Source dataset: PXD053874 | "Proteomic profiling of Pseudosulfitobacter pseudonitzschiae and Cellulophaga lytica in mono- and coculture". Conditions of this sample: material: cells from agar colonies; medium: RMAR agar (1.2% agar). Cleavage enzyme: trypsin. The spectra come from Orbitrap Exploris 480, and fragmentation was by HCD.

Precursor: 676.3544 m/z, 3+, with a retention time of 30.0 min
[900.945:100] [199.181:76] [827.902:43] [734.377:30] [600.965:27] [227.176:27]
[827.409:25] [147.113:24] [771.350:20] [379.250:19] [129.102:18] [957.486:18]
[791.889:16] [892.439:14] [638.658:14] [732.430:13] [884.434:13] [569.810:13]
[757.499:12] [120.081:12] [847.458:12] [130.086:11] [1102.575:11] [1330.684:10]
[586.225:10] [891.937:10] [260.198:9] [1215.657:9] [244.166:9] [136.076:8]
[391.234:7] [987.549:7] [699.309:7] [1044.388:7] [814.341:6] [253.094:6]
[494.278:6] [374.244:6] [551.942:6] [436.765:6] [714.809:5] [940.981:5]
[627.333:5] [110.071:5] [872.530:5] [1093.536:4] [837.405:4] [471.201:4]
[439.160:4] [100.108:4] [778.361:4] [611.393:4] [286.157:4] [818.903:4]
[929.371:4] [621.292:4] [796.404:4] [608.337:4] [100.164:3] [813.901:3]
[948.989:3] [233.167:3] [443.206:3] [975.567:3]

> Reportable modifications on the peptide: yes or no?
None to report.

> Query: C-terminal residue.
Residue: lysine (K).

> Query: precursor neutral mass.
Computed: 2026.041 Da. Method: (m/z − 1.00728) × 3.

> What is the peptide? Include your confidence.
IIFADHDIDDDERVLIK 99%

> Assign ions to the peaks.
147.113 is y1; 260.198 is y2; 757.499 is y6; 379.250 is y6²⁺; 872.530 is y7; 436.765 is y7²⁺; 987.549 is y8; 494.278 is y8²⁺; 1102.575 is y9; 1215.657 is y10; 608.337 is y10²⁺; 1330.684 is y11; 734.377 is y12²⁺; 791.889 is y13²⁺; 827.409 is y14²⁺; 551.942 is y14³⁺; 900.945 is y15²⁺; 600.965 is y15³⁺; 957.486 is y16²⁺; 638.658 is y16³⁺; 227.176 is b2; 374.244 is b3; 778.361 is b13²⁺; 884.434 is b15²⁺; 940.981 is b16²⁺; 129.102 is y1-H2O; 130.086 is y1-NH3; 818.903 is y14-NH3²⁺; 891.937 is y15-H2O²⁺; 892.439 is y15-NH3²⁺; 199.181 is a2; 253.094 is internal DH; 439.160 is internal ADHD; 471.201 is internal FADH; 110.071 is H immonium; 120.081 is F immonium